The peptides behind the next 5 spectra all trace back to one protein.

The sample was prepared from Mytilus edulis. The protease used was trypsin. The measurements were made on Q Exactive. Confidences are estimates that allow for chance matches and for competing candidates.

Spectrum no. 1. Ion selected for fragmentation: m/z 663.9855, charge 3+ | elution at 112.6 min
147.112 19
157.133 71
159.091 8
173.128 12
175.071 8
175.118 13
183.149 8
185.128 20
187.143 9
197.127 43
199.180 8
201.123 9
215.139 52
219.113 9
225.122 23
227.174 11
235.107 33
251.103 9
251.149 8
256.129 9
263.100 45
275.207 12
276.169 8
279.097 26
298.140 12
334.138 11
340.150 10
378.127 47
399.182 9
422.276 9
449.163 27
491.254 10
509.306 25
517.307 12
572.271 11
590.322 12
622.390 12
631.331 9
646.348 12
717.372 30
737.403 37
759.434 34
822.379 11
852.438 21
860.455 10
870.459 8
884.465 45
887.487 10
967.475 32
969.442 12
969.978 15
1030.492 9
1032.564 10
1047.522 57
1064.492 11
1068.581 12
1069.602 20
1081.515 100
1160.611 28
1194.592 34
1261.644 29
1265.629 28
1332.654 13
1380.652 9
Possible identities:
- ALYDFDAINDDDLSFKK [99%]
Identified fragments: y1 +K 147.112, y2 +K 275.207, y3 +F 422.276, y4 +S 509.306, y5 +L 622.390, y7 +DD 852.438, y8 +D 967.475, y9 +N 1081.515, y10 +I 1194.592, y11 +A 1265.629, y12 +D 1380.652, b2 +AL 185.128, y9-NH3 1064.492, a2 157.133, int(FDA) 334.138, int(DFD) 378.127, int(DFDA) 449.163

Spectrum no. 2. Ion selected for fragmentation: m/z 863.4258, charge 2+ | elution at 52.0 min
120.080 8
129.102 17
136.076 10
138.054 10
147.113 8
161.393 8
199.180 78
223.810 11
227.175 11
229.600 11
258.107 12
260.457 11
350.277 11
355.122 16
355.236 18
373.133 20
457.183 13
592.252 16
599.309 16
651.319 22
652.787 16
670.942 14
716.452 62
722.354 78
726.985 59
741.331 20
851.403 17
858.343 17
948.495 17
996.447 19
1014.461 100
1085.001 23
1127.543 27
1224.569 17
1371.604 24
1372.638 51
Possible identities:
- LIQEDIYEAHEHTK [99%]
Identified fragments: y1 +K 147.113, y5 651.319, y6 +A 722.354, y7 +E 851.403, y8 +Y 1014.461, y9 +I 1127.543, y11 +ED 1371.604, b2 +LI 227.175, b3 +Q 355.236, b5 +ED 599.309, y1-H2O 129.102, y8-H2O 996.447, y10-H2O 1224.569, y12-H2O++ 741.331, a2 199.180, int(QE) 258.107, int(QED-H2O) 355.122, int(QED) 373.133, imm(Y) 136.076

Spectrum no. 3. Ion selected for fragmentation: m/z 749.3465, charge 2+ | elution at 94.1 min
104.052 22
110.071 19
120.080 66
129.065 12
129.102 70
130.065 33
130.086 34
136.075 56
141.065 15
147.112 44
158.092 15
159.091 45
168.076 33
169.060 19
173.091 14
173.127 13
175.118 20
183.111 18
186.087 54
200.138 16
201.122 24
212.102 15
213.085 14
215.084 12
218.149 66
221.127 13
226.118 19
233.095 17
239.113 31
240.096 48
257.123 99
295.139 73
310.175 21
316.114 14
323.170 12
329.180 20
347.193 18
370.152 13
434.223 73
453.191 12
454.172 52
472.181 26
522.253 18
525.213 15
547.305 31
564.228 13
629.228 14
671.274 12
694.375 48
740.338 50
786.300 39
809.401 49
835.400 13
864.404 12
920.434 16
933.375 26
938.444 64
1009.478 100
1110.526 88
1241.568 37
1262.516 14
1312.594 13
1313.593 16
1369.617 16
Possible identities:
- QGAMTAEDFLSEAK [99%]
Identified fragments: y1 +K 147.112, y2 +A 218.149, y3 +E 347.193, y4 +S 434.223, y5 +L 547.305, y6 +F 694.375, y7 +D 809.401, y8 +E 938.444, y9 +A 1009.478, y10 +T 1110.526, y11 +M 1241.568, y12 +A 1312.594, y13 +G 1369.617, b2 +QG 186.087, b3 +A 257.123, y1-H2O 129.102, y1-NH3 130.086, y2-H2O 200.138, y2-NH3 201.122, y3-H2O 329.180, y8-H2O 920.434, b2-H2O 168.076, b2-NH3 169.060, b3-H2O 239.113, b3-NH3 240.096, b4-H2O 370.152, b5-NH3 472.181, b7-H2O 671.274, b8-H2O 786.300, b9-H2O 933.375, a2 158.092, p-H2O++ 740.338, int(GA) 129.065, int(TA) 173.091, int(MT-H2O) 215.084, int(MT) 233.095, int(AED) 316.114, imm(M) 104.052, imm(F) 120.080, y12 iso1 1313.593

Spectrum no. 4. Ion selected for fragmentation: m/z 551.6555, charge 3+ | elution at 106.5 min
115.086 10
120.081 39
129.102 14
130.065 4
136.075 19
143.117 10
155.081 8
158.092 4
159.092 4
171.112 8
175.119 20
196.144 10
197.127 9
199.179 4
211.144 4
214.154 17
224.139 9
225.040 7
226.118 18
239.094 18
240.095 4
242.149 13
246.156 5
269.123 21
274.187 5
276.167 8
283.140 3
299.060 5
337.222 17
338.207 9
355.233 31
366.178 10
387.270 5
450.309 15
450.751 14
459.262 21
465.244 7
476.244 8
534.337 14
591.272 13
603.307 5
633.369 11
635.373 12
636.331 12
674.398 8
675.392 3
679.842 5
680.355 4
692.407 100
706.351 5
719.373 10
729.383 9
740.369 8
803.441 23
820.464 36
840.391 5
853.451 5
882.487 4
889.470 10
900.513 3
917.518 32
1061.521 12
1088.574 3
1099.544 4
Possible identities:
- QLLLPGNPQGTFLVR [99%]
Identified fragments: y1 +R 175.119, y2 +V 274.187, y3 +L 387.270, y4 +F 534.337, y6 +GT 692.407, y7 +Q 820.464, y8 +P 917.518, y8++ 459.262, y10 +GN 1088.574, b2 +QL 242.149, b3 +L 355.233, y1-NH3 158.092, y6-H2O 674.398, y7-NH3 803.441, y8-NH3++ 450.751, b2-H2O 224.139, b3-H2O 337.222, b3-NH3 338.207, b4-H2O 450.309, a2 214.154, int(PG) 155.081, int(LP) 211.144, int(PQ) 226.118, int(PGN) 269.123, int(PQG) 283.140, int(PGNP) 366.178, imm(F) 120.081

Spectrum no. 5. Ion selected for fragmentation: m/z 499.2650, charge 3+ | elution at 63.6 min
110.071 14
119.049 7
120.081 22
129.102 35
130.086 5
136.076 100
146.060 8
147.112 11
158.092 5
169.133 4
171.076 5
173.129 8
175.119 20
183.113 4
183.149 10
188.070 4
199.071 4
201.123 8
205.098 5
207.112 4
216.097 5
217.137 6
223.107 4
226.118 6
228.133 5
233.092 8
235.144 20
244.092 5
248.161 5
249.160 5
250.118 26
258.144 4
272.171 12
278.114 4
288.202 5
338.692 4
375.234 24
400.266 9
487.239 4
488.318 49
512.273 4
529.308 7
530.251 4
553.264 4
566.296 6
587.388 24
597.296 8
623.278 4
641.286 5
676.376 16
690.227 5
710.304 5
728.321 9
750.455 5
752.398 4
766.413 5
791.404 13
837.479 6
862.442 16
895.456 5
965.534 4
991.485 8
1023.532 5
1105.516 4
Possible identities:
- ESADKQSYVLSIR [99%]
Identified fragments: y1 +R 175.119, y2 +I 288.202, y3 +S 375.234, y4 +L 488.318, y5 +V 587.388, y6 +Y 750.455, y7 +S 837.479, y8 +Q 965.534, y1-NH3 158.092, b2-H2O 199.071, b6-H2O 641.286, b7-H2O 728.321, imm(Y) 136.076
Probably mixed in: NYINEADFEKPR/3 at m/z 499.24, with y2 272.171, b2 278.114, y3 400.266, y4 529.308, y5 676.376, y6 791.404, y7 862.442, y8 991.485

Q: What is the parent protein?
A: Tyrosine-protein kinase (MEDL_53516, A0A8S3U615).

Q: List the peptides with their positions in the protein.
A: ALYDFDAINDDDLSFKK (61-77), QLLLPGNPQGTFLVR (135-149), ESADKQSYVLSIR (150-162), QGAMTAEDFLSEAK (270-283), LIQEDIYEAHEHTK (382-395).

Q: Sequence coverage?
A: Sequence coverage: 73/621 residues, 12%.